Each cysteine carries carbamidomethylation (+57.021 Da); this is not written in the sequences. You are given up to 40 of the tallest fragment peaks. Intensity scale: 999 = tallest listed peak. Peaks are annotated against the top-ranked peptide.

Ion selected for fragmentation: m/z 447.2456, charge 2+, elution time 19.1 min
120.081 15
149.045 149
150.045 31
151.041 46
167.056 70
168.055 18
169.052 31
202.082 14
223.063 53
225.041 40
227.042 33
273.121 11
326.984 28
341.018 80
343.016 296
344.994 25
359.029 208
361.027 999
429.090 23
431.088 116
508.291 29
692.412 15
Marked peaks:
  508.291 y4
  692.412 y6
  202.082 b2
  273.121 b3
ID: SNAIVYAR
Probability correct: 90%
Close rivals: none close
Mods: none
Calculated monoisotopic mass: 892.4767 Da
Matched intensity: 3%
Cleavages seen: 3 of 7
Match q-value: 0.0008
Observed mass: 892.477 Da
Residues the ladder does not order: S1-N2, V5-R8

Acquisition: Digestion was done with trypsin. Fragmentation: HCD; instrument: LTQ Orbitrap Elite.